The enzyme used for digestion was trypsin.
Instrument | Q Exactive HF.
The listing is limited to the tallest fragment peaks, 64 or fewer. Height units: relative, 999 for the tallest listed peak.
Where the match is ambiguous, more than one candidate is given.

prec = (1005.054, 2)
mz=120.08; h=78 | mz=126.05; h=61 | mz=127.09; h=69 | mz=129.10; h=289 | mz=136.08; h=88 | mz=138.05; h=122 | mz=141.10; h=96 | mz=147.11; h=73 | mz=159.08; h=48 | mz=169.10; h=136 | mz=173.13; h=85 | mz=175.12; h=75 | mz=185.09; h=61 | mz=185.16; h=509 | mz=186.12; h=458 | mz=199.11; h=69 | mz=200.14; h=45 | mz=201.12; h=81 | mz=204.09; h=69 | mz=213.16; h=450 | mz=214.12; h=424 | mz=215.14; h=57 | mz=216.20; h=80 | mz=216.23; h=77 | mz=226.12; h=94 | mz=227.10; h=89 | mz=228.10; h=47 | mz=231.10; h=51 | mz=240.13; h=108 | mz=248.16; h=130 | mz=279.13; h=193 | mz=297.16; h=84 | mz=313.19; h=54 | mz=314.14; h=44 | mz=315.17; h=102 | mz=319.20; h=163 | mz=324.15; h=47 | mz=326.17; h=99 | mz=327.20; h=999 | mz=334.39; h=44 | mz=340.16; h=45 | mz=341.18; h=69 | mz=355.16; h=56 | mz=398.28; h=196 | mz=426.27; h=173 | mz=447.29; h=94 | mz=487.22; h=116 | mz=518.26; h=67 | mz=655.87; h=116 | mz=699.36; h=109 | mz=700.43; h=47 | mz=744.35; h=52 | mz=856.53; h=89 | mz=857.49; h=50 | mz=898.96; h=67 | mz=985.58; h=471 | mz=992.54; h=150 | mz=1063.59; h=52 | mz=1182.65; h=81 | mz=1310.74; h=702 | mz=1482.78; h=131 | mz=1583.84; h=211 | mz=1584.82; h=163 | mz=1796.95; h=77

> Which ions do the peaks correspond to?
129.10 y1-H2O; 147.11 y1; 159.08 internal-TG; 173.13 internal-VT-CO; 185.16 a2; 186.12 internal-VN-CO; 200.14 internal-KA; 201.12 internal-VT; 213.16 b2; 214.12 internal-VN; 248.16 y2; 297.16 internal-NVT-H2O; 313.19 internal-VNV; 315.17 internal-NVT; 319.20 y3; 326.17 internal-DPI; 327.20 b3; 398.28 a4; 426.27 b4; 447.29 y4; 655.87 y12^2; 699.36 b7; 700.43 y7; 856.53 y8; 985.58 y9; 1310.74 y12; 1482.78 y14; 1583.84 y15; 1796.95 y17

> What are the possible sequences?
IVNVTGDPIDERGPVKATK
Estimated probability: 99%

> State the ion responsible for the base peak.
The ion at m/z 327.20 is b3, corresponding to the first 3 residues (IVN), charge 1+.

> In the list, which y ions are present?
y1, y2, y3, y4, y7, y8, y9, y12, y14, y15 and y17.